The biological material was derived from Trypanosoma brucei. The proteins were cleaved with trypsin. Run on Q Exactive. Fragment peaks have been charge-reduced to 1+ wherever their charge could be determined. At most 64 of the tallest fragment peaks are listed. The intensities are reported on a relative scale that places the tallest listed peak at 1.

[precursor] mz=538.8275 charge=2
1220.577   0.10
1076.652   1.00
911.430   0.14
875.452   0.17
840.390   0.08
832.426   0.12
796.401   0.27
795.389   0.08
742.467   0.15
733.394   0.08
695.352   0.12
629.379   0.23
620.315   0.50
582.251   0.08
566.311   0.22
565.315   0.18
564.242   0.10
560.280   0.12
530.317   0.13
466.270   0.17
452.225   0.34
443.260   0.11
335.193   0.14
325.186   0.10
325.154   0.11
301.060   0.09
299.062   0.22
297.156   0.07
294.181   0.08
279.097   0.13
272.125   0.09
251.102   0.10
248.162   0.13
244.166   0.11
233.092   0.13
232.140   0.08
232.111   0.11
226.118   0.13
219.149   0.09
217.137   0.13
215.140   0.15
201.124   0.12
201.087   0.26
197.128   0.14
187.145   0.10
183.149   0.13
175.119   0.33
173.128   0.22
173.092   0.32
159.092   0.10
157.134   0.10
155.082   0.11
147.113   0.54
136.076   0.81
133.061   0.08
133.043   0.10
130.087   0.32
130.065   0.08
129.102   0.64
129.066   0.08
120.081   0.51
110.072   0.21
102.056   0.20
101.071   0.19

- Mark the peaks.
  129.10,y1-H2O+
130.09,y1-NH3+
136.08,imm(Y)
147.11,y1+
248.16,y2+
335.19,y3+
530.32,b4+
629.38,b5+
742.47,b6+
1076.65,prec+

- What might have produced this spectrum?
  {"RYPLVLSTK": 0.99}

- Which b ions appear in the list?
  b4, b5 and b6.

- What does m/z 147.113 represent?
  m/z 147.113 corresponds to y1+, i.e. the last residue (K), charge 1+.

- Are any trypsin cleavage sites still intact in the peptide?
  The peptide has 1, after R1.

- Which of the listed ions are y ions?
  y1, y2 and y3.